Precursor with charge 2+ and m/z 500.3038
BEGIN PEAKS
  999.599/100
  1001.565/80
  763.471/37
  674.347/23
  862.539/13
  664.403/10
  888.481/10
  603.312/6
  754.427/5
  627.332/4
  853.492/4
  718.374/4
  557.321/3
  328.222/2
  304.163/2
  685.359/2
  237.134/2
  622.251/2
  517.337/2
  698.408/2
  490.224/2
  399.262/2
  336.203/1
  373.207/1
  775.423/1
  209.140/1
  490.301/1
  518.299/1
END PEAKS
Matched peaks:
y4+	517.337
y5+ +F	664.403
y6+ +V	763.471
y7+ +V	862.539
b2+ +HV	237.134
b3+ +V	336.203
b6+ +FGK[+86.0368]	754.427
b7+ +V	853.492
a2+	209.140
parent+	999.599
VFG internal	304.163
VFGK[+86.0368] internal	518.299
Best hit: HVVFGK[+86.0368]VK (confidence 90%)
PTMs: hydroxyisobutyrylation on K6
Elemental formula: C48H78N12O11
Share of listed intensity explained: 55%
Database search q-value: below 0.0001
Organism: Mus musculus

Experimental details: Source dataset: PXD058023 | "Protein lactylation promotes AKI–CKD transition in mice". The biological material was derived from Mus musculus. Sample conditions: material: kidney. Protease for the digest: trypsin. Data acquired on timsTOF Pro. Note that fragments of known charge are reported as if singly charged.